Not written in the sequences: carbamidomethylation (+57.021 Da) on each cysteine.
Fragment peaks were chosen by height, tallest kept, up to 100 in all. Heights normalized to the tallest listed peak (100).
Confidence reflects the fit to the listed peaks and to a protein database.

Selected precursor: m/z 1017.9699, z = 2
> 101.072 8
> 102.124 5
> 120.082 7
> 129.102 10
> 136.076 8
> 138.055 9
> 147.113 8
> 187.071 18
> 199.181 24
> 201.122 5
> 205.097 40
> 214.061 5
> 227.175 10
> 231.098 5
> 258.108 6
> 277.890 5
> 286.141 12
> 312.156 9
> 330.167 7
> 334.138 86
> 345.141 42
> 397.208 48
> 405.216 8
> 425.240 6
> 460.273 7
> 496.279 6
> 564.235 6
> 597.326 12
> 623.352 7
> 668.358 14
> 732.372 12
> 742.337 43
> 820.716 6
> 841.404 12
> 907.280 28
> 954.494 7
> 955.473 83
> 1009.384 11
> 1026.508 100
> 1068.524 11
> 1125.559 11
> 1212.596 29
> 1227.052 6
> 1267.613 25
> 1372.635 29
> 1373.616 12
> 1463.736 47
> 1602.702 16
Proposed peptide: FGEVTECSVAGTEATVSYK
P(correct): 99%
Elemental formula: C87H135N21O33S
Theoretical neutral mass: 2033.9252 Da
Mass error: +0.0 ppm
Bonds covered: 13 of 18
Organism: Trypanosoma brucei
Stretches of unproven order: F1-G2, T5-E6, G11-E13, S17-Y18
Fragment annotation:
120.082	immonium F
129.102	y1-H2O+
136.076	immonium Y
147.113	y1+
187.071	GE internal
201.122	VT internal
205.097	b2+
231.098	TE internal
286.141	GEV internal
312.156	EVT-H2O internal
330.167	EVT internal
334.138	b3+
397.208	y3+
496.279	y4+
597.326	y5+
668.358	y6+
742.337	y14-H2O++
955.473	y9+
1026.508	y10+
1125.559	y11+
1212.596	y12+
1372.635	y13+
1602.702	y15+

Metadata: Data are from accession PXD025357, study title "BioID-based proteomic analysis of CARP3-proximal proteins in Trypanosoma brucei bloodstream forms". Sample from Trypanosoma brucei. Sample details: material: cells; time: bloodstream form. Digestion enzyme: trypsin. Instrument for these spectra: Q Exactive. The software merged each recognised isotope cluster into one peak at charge 1.